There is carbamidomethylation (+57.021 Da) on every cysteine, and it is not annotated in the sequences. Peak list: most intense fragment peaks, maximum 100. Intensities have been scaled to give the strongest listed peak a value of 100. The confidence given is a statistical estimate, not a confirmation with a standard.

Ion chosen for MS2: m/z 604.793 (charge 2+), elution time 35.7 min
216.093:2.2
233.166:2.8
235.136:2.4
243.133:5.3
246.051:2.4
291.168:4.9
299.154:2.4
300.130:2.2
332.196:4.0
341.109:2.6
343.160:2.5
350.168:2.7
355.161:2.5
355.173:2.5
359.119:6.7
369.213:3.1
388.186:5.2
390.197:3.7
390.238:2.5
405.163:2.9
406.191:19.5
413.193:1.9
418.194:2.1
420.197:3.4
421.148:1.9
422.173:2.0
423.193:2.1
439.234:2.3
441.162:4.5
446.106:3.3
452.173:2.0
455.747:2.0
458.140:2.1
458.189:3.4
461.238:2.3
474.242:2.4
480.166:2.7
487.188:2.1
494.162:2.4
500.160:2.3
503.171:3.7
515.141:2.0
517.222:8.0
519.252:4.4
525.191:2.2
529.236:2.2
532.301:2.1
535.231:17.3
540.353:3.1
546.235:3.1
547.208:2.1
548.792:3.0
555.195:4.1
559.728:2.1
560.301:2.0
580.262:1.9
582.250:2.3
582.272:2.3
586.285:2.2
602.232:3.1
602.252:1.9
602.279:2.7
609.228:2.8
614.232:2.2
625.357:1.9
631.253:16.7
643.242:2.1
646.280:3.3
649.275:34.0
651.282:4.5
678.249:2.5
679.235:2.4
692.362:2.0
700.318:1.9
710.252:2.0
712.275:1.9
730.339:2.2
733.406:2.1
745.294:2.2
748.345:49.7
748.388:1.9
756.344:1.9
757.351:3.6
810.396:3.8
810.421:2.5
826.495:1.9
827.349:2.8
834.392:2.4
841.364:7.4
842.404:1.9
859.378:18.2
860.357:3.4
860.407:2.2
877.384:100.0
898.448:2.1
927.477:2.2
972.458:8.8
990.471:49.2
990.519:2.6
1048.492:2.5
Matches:
#1 AFLEVNEDGSK (secure)
Molecular formula: C52H81N13O20; Monoisotopic mass: 1207.5721 Da; Intensity explained: 62%; Bonds covered: 7 of 10; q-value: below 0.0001; Precursor neutral mass: 1207.571 Da; Order not fixed by the main ion series: A1-F2, G9-K11
Fragment ions: 291.168 is y3; 406.191 is y4; 535.231 is y5; 649.275 is y6; 748.345 is y7; 877.384 is y8; 990.471 is y9; 332.196 is b3; 461.238 is b4; 560.301 is b5; 388.186 is y4-H2O; 517.222 is y5-H2O; 730.339 is y7-H2O; 859.378 is y8-H2O; 860.357 is y8-NH3; 972.458 is y9-H2O; 243.133 is int(LE); 341.109 is int(NED-H2O); 343.160 is int(EVN); 359.119 is int(NED); 390.197 is int(FLE); 458.189 is int(VNED)

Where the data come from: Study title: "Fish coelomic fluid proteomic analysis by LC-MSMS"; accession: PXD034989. The proteins were cleaved with trypsin. Recorded on timsTOF Pro.